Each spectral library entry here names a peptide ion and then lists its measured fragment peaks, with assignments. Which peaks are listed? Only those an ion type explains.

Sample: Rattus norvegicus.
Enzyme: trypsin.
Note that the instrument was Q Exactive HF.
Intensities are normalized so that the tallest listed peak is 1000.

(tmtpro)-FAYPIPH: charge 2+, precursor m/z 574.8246
• 110.0713 = 281 <immonium H>
• 120.0808 = 84 <immonium F>
• 136.0758 = 185 <immonium Y>
• 138.0663 = 13 <y_1-H2O>
• 156.0768 = 551 <y_1>
• 235.1191 = 544 <y_2-H2O>
• 253.1297 = 537 <y_2>
• 305.2146 = 78 <whole tag>
• 424.2882 = 87 <a_1>
• 452.2831 = 210 <b_1>
• 495.3256 = 41 <a_2>
• 523.3203 = 471 <b_2>
• 658.3890 = 193 <a_3>
• 686.3838 = 1000 <b_3>
• 755.4424 = 13 <a_4>
• 783.4364 = 109 <b_4>
• 868.5253 = 88 <a_5>
• 896.5204 = 127 <b_5>
P(correct): 98%

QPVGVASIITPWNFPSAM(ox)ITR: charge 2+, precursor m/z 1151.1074
• 120.0808 = 48 <immonium F>
• 175.1190 = 81 <y_1>
• 208.1081 = 186 <b_2-H2O>
• 209.0921 = 54 <b_2-NH3>
• 226.1188 = 54 <b_2>
• 254.1502 = 78 <int PVG>
• 307.1759 = 49 <b_3-H2O>
• 308.1606 = 119 <b_3-NH3>
• 325.1872 = 108 <b_3>
• 353.2188 = 59 <int PVGV>
• 364.1984 = 68 <b_4-H2O>
• 365.1821 = 366 <b_4-NH3>
• 463.2666 = 90 <b_5-H2O>
• 464.2504 = 582 <b_5-NH3>
• 534.3038 = 87 <b_6-H2O>
• 535.2874 = 277 <b_6-NH3>
• 621.3361 = 85 <b_7-H2O>
• 622.3183 = 59 <b_7-NH3>
• 727.4105 = 195 <y_7-CH4SO>
• 734.4201 = 121 <b_8-H2O>
• 791.4084 = 168 <y_7>
• 847.5037 = 83 <b_9-H2O>
• 874.4772 = 92 <y_8-CH4SO>
• 938.4763 = 66 <y_8>
• 948.5498 = 95 <b_10-H2O>
• 988.5205 = 68 <y_9-CH4SO>
• 1052.5165 = 52 <y_9>
• 1174.6003 = 51 <y_10-CH4SO>
• 1271.6543 = 1000 <y_11-CH4SO>
• 1335.6517 = 401 <y_11>
• 1372.7021 = 486 <y_12-CH4SO>
• 1436.6991 = 194 <y_12>
• 1485.7859 = 584 <y_13-CH4SO>
• 1549.7837 = 197 <y_13>
• 1598.8701 = 142 <y_14-CH4SO>
• 1685.9023 = 318 <y_15-CH4SO>
• 1749.8978 = 90 <y_15>
• 1756.9391 = 317 <y_16-CH4SO>
• 1820.9373 = 84 <y_16>
• 1913.0280 = 141 <y_18-CH4SO>
P(correct): 95%

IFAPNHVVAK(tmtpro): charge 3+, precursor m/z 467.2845
• 110.0713 = 334 <immonium H>
• 120.0808 = 722 <immonium F>
• 209.1398 = 93 <int HV-CO>
• 212.1030 = 71 <int PN>
• 233.1649 = 533 <a_2>
• 237.1347 = 101 <int HV>
• 252.1093 = 79 <int NH>
• 261.1599 = 204 <b_2>
• 305.2146 = 51 <whole tag>
• 332.1967 = 20 <b_3>
• 336.2028 = 20 <int HVV>
• 349.1621 = 235 <int PNH>
• 351.1775 = 46 <int NHV>
• 420.1991 = 135 <int APNH>
• 448.2310 = 151 <int PNHV>
• 451.3201 = 310 <y_1>
• 522.3573 = 536 <y_2>
• 547.2988 = 50 <int PNHVV>
• 561.8337 = 20 <y_8-NH3++>
• 618.3358 = 83 <int PNHVVA>
• 621.4257 = 1000 <y_3>
• 720.4943 = 395 <y_4>
• 857.5529 = 202 <y_5>
• 971.5961 = 43 <y_6>
• 1051.6219 = 49 <y_7-NH3>
• 1068.6488 = 119 <y_7>
• 1139.6857 = 106 <y_8>
• 1286.7535 = 35 <y_9>
P(correct): 99%

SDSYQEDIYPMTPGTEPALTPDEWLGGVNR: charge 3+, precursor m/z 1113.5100
• 136.0757 = 101 <immonium Y>
• 141.1022 = 51 <int PA-CO>
• 155.0815 = 45 <int PG>
• 169.0971 = 107 <int PA>
• 175.1189 = 41 <y_1>
• 201.1056 = 33 <int PM-CO>
• 213.0870 = 30 <int PD>
• 229.1005 = 60 <int PM>
• 238.1186 = 64 <int TPG-H2O>
• 256.1291 = 61 <int TPG>
• 258.1084 = 31 <int QE>
• 272.0878 = 30 <b_3-H2O>
• 282.1813 = 69 <int PAL>
• 290.0985 = 43 <b_3>
• 292.1299 = 44 <int YQ>
• 312.1374 = 31 <int PMT-H2O>
• 330.1481 = 81 <int PMT>
• 342.1298 = 35 <int PDE>
• 357.1771 = 53 <int TPGT>
• 373.1354 = 68 <int QED>
• 383.2290 = 50 <int PALT>
• 385.1719 = 184 <int PGTE>
• 435.1512 = 45 <b_4-H2O>
• 445.2518 = 32 <y_4>
• 486.2199 = 51 <int QEDI>
• 502.2734 = 151 <y_5>
• 536.1998 = 38 <int YQED>
• 553.2613 = 36 <int PGTEPA>
• 581.2205 = 42 <b_5>
• 615.3576 = 93 <y_6>
• 710.2624 = 39 <b_6>
• 801.4370 = 143 <y_7>
• 807.2773 = 46 <b_7-H2O>
• 825.2899 = 110 <b_7>
• 920.3621 = 49 <b_8-H2O>
• 930.4796 = 250 <y_8>
• 938.3740 = 82 <b_8>
• 1045.5089 = 68 <y_9>
• 1083.4242 = 36 <b_9-H2O>
• 1101.4390 = 48 <b_9>
• 1142.5593 = 1000 <y_10>
• 1225.5907 = 32 <y_11-H2O>
• 1243.6078 = 400 <y_11>
• 1356.6919 = 135 <y_12>
• 1427.7290 = 68 <y_13>
• 1506.7675 = 80 <y_14-H2O>
• 1524.7819 = 626 <y_14>
• 1653.8239 = 41 <y_15>
• 1890.9338 = 69 <y_18-H2O>
• 1908.9457 = 229 <y_18>
• 2009.9927 = 36 <y_19>
P(correct): 99%

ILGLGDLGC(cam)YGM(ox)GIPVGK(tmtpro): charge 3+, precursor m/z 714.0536
• 136.0758 = 100 <immonium Y>
• 143.1180 = 70 <int LG-CO>
• 169.1336 = 225 <int PV-CO>
• 171.1129 = 14 <int LG>
• 197.1286 = 65 <int PV>
• 199.1806 = 100 <a_2>
• 205.0642 = 60 <int GM(ox)>
• 227.1756 = 59 <b_2>
• 262.0857 = 32 <int GM(ox)G>
• 284.1971 = 85 <b_3>
• 305.2147 = 36 <whole tag>
• 343.1614 = 25 <int GLGD>
• 368.1277 = 15 <int YGM(ox)>
• 451.3203 = 111 <y_1>
• 508.3418 = 503 <y_2>
• 541.3352 = 15 <a_6>
• 551.3196 = 35 <b_6-H2O>
• 569.3299 = 41 <b_6>
• 607.4104 = 175 <y_3>
• 654.4194 = 17 <a_7>
• 682.4142 = 22 <b_7>
• 686.4528 = 21 <y_4-H2O>
• 704.4632 = 1000 <y_4>
• 739.4356 = 17 <b_8>
• 871.4712 = 18 <a_9>
• 881.4556 = 17 <b_9-H2O>
• 899.4659 = 70 <b_9>
• 1062.5293 = 15 <b_10>
• 1101.5404 = 22 <b_11-H2O>
• 1119.5507 = 89 <b_11>
• 1259.6093 = 15 <b_13-CH4SO>
• 1305.5968 = 19 <b_13-H2O>
• 1323.6097 = 27 <b_13>
P(correct): 99%

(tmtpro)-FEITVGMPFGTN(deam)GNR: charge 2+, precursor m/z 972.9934
• 112.0867 = 14 <immonium R-NH3>
• 120.0806 = 18 <immonium F>
• 158.0921 = 19 <y_1-NH3>
• 175.1187 = 93 <y_1>
• 272.1351 = 20 <y_2-NH3>
• 305.2141 = 66 <whole tag>
• 329.1564 = 26 <y_3-NH3>
• 346.1829 = 538 <y_3>
• 424.2875 = 82 <a_1>
• 444.1834 = 20 <y_4-NH3>
• 452.2823 = 161 <b_1>
• 461.2103 = 25 <y_4>
• 518.2241 = 43 <int PFGTN(deam)>
• 553.3302 = 48 <a_2>
• 562.2575 = 14 <y_5>
• 581.3249 = 281 <b_2>
• 602.2523 = 21 <y_6-NH3>
• 619.2790 = 42 <y_6>
• 666.4147 = 47 <a_3>
• 694.4093 = 166 <b_3>
• 766.3485 = 16 <y_7>
• 777.4462 = 52 <b_4-H2O>
• 795.4569 = 158 <b_4>
• 846.3735 = 86 <y_8-NH3>
• 863.3997 = 206 <y_8>
• 876.5143 = 59 <b_5-H2O>
• 894.5251 = 79 <b_5>
• 951.5477 = 195 <b_6>
• 994.4404 = 40 <y_9>
• 1034.4357 = 21 <y_10-NH3>
• 1051.4615 = 183 <y_10>
• 1054.5918 = 31 <a_7>
• 1082.5870 = 104 <b_7>
• 1150.5298 = 86 <y_11>
• 1251.5776 = 158 <y_12>
• 1364.6617 = 113 <y_13>
• 1475.6927 = 14 <y_14-H2O>
• 1493.7039 = 83 <y_14>
• 1599.8047 = 16 <b_12>
• 1944.9780 = 1000 <precursor>
P(correct): 99%